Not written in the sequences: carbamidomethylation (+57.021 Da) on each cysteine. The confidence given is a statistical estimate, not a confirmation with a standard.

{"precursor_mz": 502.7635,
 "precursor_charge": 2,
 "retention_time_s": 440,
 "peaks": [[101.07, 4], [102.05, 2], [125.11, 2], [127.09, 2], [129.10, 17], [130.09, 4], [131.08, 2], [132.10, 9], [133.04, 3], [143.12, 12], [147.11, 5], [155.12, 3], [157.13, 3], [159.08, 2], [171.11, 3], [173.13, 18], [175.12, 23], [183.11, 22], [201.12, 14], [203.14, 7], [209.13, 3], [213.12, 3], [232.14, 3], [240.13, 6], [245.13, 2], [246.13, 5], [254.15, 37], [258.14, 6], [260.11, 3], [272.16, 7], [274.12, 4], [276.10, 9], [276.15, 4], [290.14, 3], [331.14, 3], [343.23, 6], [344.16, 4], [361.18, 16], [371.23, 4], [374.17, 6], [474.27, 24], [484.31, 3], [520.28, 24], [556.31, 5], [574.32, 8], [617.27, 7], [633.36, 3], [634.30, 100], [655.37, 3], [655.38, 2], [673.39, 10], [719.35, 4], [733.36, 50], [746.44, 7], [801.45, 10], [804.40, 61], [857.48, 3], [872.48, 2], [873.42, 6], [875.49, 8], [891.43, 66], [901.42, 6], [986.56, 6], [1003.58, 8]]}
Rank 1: LSAVCIADR
Estimated probability: 99%
Alternatives: none in contention
PTMs: only the fixed ones; Elemental formula: C41H73N13O14S; Calculated monoisotopic mass: 1003.5121 Da; Mass error: +0.4 ppm; Matched intensity: 72%; Backbone bonds with an ion: 8 of 8
Explained peaks:
internal-SA-CO	131.08
imm(C(cam))	133.04
internal-AV-CO	143.12
internal-SA	159.08
internal-AV	171.11
a2+	173.13
y1+	175.12
b2-H2O+	183.11
b2+	201.12
internal-SAV-H2O	240.13
internal-CI-CO	246.13
b3-H2O+	254.15
internal-SAV	258.14
internal-VC	260.11
b3+	272.16
internal-CI	274.12
y2+	290.14
internal-AVC	331.14
a4+	343.23
y3-NH3+	344.16
y3+	361.18
b4+	371.23
y4+	474.27
y5-NH3+	617.27
y5+	634.30
y6+	733.36
y7+	804.40
y8-H2O+	873.42
y8+	891.43

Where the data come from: Digestion was done with trypsin. The peptides were measured on Orbitrap Fusion Lumos.